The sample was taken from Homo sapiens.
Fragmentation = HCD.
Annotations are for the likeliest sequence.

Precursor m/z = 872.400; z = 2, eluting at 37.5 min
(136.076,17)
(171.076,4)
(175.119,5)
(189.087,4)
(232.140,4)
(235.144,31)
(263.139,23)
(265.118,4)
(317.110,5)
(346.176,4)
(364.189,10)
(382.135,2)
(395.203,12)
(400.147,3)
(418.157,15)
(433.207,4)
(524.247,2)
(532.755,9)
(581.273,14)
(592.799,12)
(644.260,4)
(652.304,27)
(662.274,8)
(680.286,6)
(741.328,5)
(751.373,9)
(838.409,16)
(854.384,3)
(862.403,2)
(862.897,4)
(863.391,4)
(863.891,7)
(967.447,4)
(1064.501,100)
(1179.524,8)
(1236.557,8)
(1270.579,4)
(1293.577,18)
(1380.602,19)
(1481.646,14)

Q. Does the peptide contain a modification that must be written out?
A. No, none to report.

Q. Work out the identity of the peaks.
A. immonium Y 136.076; internal TS-H2O 171.076; y1 175.119; internal TS 189.087; y2 232.140; a2 235.144; b2 263.139; internal YT 265.118; internal SGGD 317.110; b3-H2O 346.176; b3 364.189; y3 395.203; b4-H2O 433.207; y4 524.247; y10(2+) 532.755; y5 581.273; y6 652.304; b7-H2O 662.274; b7 680.286; y15(2+) 741.328; y7 751.373; y8 838.409; parent-H2O(2+) 863.391; parent-NH3(2+) 863.891; y9 967.447; y10 1064.501; y11 1179.524; y12 1236.557; y13 1293.577; y14 1380.602; y15 1481.646

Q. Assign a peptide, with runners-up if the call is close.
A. VYTSGGDPESVAGEYGR (confident, 99%)

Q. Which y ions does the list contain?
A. y1, y2, y3, y4, y5, y6, y7, y8, y9, y10, y11, y12, y13, y14 and y15.

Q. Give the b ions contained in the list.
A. b2, b3 and b7.

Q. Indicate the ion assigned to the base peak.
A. mz=1064.501; ion=y10; description=the last 10 residues (PESVAGEYGR), charge 1+